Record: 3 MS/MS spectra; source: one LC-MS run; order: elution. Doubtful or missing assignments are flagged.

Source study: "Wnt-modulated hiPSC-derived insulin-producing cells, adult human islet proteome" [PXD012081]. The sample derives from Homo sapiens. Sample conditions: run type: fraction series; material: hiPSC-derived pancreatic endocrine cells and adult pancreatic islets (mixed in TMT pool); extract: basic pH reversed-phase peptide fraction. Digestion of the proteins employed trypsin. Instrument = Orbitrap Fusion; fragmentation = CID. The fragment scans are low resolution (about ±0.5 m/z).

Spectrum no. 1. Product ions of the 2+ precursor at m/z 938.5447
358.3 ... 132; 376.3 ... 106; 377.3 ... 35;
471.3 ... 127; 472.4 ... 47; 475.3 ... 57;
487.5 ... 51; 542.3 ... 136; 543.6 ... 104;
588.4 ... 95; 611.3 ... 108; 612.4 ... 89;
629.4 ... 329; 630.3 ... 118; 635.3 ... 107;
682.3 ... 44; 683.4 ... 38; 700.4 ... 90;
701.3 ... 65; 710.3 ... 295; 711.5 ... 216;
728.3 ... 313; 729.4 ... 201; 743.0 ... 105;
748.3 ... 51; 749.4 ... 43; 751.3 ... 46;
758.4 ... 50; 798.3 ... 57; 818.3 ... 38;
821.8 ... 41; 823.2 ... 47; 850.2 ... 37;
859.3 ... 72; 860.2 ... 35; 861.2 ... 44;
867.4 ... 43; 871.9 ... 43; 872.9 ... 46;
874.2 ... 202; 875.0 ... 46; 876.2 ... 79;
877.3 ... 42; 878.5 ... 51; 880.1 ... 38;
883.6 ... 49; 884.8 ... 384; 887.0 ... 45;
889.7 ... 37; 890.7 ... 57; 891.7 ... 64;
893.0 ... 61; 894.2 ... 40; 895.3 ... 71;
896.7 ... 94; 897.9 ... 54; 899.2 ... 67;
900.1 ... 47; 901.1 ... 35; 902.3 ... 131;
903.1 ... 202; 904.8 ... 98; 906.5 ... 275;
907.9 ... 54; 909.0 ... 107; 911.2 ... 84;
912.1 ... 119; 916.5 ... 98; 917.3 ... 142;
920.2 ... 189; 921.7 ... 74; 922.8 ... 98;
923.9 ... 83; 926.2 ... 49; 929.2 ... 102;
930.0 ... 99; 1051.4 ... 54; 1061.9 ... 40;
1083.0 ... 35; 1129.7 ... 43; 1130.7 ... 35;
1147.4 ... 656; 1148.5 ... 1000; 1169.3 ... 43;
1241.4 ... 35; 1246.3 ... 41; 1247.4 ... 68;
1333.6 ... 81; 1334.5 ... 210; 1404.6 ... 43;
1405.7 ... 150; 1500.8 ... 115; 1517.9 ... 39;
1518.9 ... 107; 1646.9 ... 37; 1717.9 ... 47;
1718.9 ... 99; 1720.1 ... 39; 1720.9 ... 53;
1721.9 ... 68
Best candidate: (+229.16)-QLASVPSSQLC(+57.02)VK(+229.16) via the M+1 peak, strong, 85%; (+229.16)-QLASVPSSQ(+0.98)LC(+57.02)VK(+229.16), very weak, 15%
A deamidated peptide is hard to tell from a heavier isotope of the unmodified one.
Chemical formula: C76[13C]8H145N19[15N]2O24S; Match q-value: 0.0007; From protein: Probable E3 ubiquitin-protein ligase HECTD4 (HECTD4, Q9Y4D8); Organism: Homo sapiens; Measured neutral mass: 1875.075 Da (M+1 peak); Order not fixed by the main ion series: P6-Q9
Annotation (best match): 1147.4 y8, 629.4 b4, 728.3 b5, 710.3 b5-H2O, 542.3 b3, 358.3 b1 or y1-H2O, 471.3 b2, 630.3 b4 13C, 1500.8 y12-NH3, 611.3 b4-H2O, 635.3 y3, 376.3 y1, 929.2 parent-H2O++, 700.4 a5, 1333.6 y10, 895.3 b7-NH3, 475.3 y2, 748.3 y4, 472.4 b2 13C, 1404.6 y11, 1517.9 y12, 377.3 y1 13C

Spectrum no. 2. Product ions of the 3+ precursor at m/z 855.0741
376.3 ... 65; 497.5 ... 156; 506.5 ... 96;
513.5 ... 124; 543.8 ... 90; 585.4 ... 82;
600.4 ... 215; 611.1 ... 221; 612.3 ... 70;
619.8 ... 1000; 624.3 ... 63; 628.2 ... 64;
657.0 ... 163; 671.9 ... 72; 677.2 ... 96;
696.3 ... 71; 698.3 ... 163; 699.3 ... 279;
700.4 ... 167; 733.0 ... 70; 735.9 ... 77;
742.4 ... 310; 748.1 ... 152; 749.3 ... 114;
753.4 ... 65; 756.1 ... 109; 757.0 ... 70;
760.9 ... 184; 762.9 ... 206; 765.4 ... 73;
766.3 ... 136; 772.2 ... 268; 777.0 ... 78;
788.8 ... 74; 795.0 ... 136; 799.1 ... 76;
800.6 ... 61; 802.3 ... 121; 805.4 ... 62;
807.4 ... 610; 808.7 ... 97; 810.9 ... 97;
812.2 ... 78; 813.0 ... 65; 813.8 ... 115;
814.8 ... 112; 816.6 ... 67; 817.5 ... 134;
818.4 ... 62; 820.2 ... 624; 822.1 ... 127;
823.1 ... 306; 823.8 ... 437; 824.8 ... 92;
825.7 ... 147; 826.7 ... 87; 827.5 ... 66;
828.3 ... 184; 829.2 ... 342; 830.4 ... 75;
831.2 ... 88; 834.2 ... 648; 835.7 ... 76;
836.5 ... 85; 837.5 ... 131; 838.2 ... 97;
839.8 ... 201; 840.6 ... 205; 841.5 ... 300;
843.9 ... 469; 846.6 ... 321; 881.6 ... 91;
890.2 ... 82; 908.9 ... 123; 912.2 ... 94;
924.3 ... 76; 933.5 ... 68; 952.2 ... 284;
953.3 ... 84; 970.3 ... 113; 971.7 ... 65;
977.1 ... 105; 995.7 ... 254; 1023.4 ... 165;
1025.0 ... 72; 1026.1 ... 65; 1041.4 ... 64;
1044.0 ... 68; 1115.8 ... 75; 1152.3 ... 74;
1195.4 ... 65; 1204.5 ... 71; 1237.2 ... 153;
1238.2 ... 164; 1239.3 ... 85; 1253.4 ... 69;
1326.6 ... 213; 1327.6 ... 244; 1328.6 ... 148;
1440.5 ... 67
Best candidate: (+229.16)-ILENPQSLSDPN(+0.98)NYHEFC(+57.02)R, weak, 45%; (+229.16)-ILENPQSLSDPNN(+0.98)YHEFC(+57.02)R, weak, 40%
The site of the modification is ambiguous.
From protein: Exportin-7 (XPO7, Q9UIA9); Organism: Homo sapiens; Measured neutral mass: 2562.200 Da
Annotation (best match): 619.8 y9++, 820.2 y13++, 699.3 b4, 611.1 y4, 1326.6 b10, 760.9 b12-H2O++, 700.4 b4 13C, 1237.2 y9, 748.1 y5, 977.1 b15++, 677.2 y10++, 585.4 b3, 777.0 y12++, 1041.4 b16++

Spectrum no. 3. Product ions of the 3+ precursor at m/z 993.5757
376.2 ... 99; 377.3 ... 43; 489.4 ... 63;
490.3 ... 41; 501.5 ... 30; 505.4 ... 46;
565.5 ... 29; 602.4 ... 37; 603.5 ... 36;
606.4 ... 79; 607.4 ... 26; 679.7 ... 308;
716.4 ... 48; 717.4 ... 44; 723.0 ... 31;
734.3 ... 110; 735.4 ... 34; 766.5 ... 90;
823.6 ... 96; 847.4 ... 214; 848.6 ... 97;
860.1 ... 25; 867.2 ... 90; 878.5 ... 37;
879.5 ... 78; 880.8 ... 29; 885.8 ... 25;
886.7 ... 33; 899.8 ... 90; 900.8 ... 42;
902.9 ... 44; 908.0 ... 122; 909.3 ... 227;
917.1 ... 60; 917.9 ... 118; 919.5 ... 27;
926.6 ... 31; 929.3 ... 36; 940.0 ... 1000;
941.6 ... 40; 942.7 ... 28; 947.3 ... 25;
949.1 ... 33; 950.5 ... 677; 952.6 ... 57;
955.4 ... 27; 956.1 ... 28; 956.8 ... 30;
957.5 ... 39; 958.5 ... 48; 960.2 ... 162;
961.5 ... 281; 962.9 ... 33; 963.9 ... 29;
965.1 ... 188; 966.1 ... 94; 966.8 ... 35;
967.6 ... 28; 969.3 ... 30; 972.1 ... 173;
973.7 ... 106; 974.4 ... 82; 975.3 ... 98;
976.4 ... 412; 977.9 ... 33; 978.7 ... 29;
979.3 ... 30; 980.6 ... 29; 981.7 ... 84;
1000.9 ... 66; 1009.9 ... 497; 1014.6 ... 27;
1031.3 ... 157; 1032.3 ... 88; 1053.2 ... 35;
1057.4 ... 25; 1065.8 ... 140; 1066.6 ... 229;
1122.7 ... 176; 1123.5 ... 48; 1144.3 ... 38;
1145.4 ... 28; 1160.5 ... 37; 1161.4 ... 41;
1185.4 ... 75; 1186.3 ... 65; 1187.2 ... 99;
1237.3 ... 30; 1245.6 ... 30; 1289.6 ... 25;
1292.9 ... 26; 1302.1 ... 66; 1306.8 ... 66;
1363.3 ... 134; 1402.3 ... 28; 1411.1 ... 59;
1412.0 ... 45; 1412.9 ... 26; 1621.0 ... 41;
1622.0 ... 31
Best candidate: (+229.16)-TAIK(+229.16)EQLDSSNSTIAILQTEK(+229.16) via the M+1 peak, very strong, 98%
Chemical formula: C121[13C]12H228N29[15N]3O43; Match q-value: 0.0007; From protein: General vesicular transport factor p115 (USO1, O60763); Organism: Homo sapiens; Measured neutral mass: 2977.705 Da (M+1 peak); Order not fixed by the main ion series: T1-D8
Annotation: 1009.9 b15++, 679.7 b8++, 1066.6 b16++, 847.4 y5, 965.1 b14-H2O++, 1122.7 b17++, 1031.3 y7, 917.9 b13++, 734.3 y4, 376.2 y1, 848.6 y5 13C, 823.6 b11++, 867.2 b12++, 766.5 b10++, 1032.3 y7 13C, 974.4 b14++, 606.4 y3, 735.4 y4 13C, 1237.3 b19++, 1245.6 y9, 607.4 y3 13C